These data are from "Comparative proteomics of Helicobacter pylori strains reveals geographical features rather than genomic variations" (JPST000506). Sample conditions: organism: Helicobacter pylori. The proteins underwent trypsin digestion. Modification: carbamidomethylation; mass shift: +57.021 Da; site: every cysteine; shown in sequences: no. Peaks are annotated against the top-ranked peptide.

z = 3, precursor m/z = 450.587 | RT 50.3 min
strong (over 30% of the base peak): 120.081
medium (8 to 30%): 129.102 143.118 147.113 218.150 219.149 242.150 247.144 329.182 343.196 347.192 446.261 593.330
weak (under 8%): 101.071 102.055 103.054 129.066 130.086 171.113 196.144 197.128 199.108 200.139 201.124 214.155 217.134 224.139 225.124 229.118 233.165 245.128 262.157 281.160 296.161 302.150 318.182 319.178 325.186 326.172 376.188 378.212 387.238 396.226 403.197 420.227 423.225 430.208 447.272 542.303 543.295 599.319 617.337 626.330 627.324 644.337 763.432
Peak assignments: 101.071 = a1, 102.055 = imm(E), 120.081 = imm(F), 129.102 = y1-H2O, 130.086 = y1-NH3, 143.118 = int GI-CO, 147.113 = y1, 171.113 = int GI, 199.108 = int TP, 200.139 = y2-H2O, 201.124 = y2-NH3, 214.155 = a2, 217.134 = int PF-CO, 218.150 = y2, 219.149 = int FV-CO, 224.139 = b2-H2O, 225.124 = b2-NH3, 229.118 = int VE, 242.150 = b2, 245.128 = int PF, 247.144 = int FV, 302.150 = int PFG, 318.182 = int FGI, 325.186 = b3-H2O, 326.172 = b3-NH3, 329.182 = y3-H2O, 343.196 = b3, 347.192 = y3, 376.188 = int FVE, 403.197 = int TPFG, 423.225 = b4-NH3, 446.261 = y4, 593.330 = y5, 626.330 = b6-H2O, 644.337 = b6, 763.432 = y7
Peptide call: QITPFGIFVEAK, probability 0.99
Calculated mass: 1348.7391 Da
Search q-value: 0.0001
Protein match: Small ribosomal subunit protein bS1 (rpsA, P56008)
Protein positions: 213-224
Residues whose order the peaks leave open: Q1-I2, P4-F5